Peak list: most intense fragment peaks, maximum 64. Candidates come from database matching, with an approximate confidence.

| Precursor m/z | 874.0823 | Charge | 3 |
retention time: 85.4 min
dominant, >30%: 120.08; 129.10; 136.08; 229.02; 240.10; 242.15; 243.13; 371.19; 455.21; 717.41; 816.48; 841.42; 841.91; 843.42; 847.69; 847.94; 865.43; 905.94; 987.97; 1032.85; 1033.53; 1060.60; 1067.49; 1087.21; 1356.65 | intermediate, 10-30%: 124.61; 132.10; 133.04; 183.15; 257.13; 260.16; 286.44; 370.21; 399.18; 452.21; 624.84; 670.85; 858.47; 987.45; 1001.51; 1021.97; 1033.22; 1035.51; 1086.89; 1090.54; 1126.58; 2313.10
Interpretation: KRGFEVVYM(ox)TEPIDEYC(cam)VQQL, 0.99
Precursor error: -3.8 ppm | Matched intensity: 36% | Bond coverage: 10 of 20 | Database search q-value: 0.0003 | Protein: Heat shock protein HSP 90-beta (HSP90AB1, P08238) | Location: 505-525 | Organism: Homo sapiens
Peaks accounted for: imm(F) = 120.08 | y1 = 132.10 | imm(C(cam)) = 133.04 | imm(Y) = 136.08 | y2-H2O = 242.15 | y2-NH3 = 243.13 | y2 = 260.16 | y3-H2O = 370.21 | y3-NH3 = 371.19 | b6 = 717.41 | b7 = 816.48 | b14²⁺ = 841.42 | b15²⁺ = 905.94 | b16²⁺ = 987.45 | b17²⁺ = 1067.49 | b9 = 1126.58 | b11 = 1356.65

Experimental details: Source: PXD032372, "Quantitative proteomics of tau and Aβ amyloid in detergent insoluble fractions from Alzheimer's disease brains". The sample under study is from Homo sapiens. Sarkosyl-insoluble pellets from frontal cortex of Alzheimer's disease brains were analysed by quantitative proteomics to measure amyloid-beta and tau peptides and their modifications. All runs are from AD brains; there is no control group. The sample: material: frontal cortex; clinical group: Alzheimer's disease. Digestion: Lys-N. Instrument: Orbitrap Eclipse (fragmentation by HCD).